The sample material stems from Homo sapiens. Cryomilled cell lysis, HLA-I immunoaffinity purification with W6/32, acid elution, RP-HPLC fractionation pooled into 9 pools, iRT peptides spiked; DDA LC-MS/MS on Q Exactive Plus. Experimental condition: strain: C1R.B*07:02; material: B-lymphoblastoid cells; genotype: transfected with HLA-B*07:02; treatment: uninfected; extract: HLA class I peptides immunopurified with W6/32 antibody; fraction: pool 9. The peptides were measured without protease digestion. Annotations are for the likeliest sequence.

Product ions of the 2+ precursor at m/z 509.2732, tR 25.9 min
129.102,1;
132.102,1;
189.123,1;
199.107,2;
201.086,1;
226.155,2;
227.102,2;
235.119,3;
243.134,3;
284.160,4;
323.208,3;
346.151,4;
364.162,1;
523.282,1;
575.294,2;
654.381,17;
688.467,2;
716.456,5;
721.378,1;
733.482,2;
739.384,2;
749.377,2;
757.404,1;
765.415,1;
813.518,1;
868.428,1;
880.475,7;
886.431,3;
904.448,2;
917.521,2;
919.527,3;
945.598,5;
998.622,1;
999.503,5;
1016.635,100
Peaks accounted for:
132.102,y1 +L
654.381,y6
880.475,y8 +PE
235.119,b2 +HP
364.162,b3 +E
757.404,b7
886.431,b8 +E
243.134,y2-H2O
765.415,y7-H2O
346.151,b3-H2O
739.384,b7-H2O
868.428,b8-H2O
323.208,int. PPK
Suggested sequence: HPEPPKAEL
Posterior probability: 99%
Mods: none | Elemental formula: C46H72N12O14 | Calculated monoisotopic mass: 1016.5291 Da | Error: +2.7 ppm | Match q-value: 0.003 | Source protein: Splicing factor 3B subunit 2 (SF3B2, Q13435) | Protein positions: 5-13 | Organism: Homo sapiens